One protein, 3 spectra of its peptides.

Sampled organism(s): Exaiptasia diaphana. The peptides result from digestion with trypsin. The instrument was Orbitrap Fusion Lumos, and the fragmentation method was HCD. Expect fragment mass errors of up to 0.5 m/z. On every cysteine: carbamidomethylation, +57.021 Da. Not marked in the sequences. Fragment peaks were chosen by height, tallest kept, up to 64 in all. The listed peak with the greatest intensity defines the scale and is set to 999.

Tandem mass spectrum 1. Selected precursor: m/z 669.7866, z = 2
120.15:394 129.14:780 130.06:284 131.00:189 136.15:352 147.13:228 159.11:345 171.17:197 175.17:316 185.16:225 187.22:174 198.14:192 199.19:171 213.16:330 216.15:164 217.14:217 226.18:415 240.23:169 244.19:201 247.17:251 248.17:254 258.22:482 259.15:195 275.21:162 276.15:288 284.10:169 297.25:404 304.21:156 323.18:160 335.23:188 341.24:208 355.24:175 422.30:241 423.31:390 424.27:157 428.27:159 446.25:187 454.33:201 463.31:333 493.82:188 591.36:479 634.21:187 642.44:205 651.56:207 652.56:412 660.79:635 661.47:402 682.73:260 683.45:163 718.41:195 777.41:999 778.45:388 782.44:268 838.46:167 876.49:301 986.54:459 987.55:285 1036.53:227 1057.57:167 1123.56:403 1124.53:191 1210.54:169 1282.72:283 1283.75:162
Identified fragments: y1 +R = 175.17, y2 +C = 335.23, y3 +Q = 463.31, y4 +Q = 591.36, y5 +W = 777.41, y6 +V = 876.49, y7 +C = 1036.53, y8 +S = 1123.56, y9 +S = 1210.54, b2 +QS = 216.15, b2-H2O = 198.14, b8-H2O = 986.54, a3 = 275.21, b4-NH3 or y3-NH3 = 446.25, precursor-H2O²⁺ = 660.79, immonium W = 159.11, y5+i = 778.45, b8-H2O+i = 987.55, y8+i = 1124.53
Ranked matches: {"QSSCVWQQCR": 0.99}

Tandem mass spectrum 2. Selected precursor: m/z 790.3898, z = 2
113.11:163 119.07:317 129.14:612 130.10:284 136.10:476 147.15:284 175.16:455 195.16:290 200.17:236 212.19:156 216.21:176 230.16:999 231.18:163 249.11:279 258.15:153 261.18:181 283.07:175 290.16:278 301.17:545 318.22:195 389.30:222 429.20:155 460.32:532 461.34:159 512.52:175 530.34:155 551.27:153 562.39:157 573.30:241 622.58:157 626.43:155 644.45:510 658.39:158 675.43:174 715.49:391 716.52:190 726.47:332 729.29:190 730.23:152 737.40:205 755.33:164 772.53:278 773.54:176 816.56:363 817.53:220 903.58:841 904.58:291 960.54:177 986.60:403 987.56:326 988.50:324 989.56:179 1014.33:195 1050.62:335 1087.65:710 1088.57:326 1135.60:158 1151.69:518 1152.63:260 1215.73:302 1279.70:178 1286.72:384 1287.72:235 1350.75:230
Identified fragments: y1 +R = 175.16, y2 +D = 290.16, y3 +V = 389.30, y4 +A = 460.32, y5 +L = 573.30, y6 +A = 644.45, y7 +A = 715.49, y8 +T = 816.56, y9 +S = 903.58, y10 +M(ox) = 1050.62, y11 +T = 1151.69, y12 +Q = 1279.70, y13 +A = 1350.75, b2 +TQ = 230.16, b3 +A = 301.17, b4 +Q = 429.20, b5 +T = 530.34, y6-H2O = 626.43, b2-H2O = 212.19, y4+i = 461.34, y7+i = 716.52, y8+i = 817.53, y9+i = 904.58, y11+i = 1152.63
Ranked matches: {"TQAQTM(ox)STAALAVDR": 0.99}

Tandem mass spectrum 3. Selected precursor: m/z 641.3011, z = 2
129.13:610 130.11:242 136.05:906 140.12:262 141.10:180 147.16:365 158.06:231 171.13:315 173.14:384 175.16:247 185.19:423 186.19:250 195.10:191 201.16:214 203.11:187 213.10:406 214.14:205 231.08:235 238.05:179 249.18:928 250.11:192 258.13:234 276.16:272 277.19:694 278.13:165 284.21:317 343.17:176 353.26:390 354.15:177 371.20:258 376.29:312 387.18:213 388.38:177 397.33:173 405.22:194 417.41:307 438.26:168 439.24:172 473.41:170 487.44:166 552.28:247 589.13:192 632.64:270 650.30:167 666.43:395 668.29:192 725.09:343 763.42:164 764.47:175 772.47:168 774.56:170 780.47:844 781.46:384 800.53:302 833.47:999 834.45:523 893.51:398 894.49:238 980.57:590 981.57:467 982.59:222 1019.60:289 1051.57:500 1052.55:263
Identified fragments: y1 +K = 147.16, y2 +E = 276.16, y3 +E = 405.22, y4 +F = 552.28, y5 +N = 666.43, y6 +N = 780.47, y7 +L = 893.51, y8 +S = 980.57, y9 +A = 1051.57, b2 +ET = 231.08, y1-H2O = 129.13, y6-NH3 = 763.42, b2-H2O = 213.10, b3-H2O = 284.21, b4-H2O = 371.20, a2 = 203.11, precursor-H2O²⁺ = 632.64, y6+i = 781.46, y7+i = 894.49, y8+i = 981.57, y9+i = 1052.55
Ranked matches: {"ETASLNNFEEK": 0.99}

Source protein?
Uncharacterized protein (A0A913X7D0).

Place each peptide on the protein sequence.
ETASLNNFEEK (74-84), TQAQTMSTAALAVDR (87-101), QSSCVWQQCR (119-128).

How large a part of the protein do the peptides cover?
16% of the protein: 36 of 221 residues.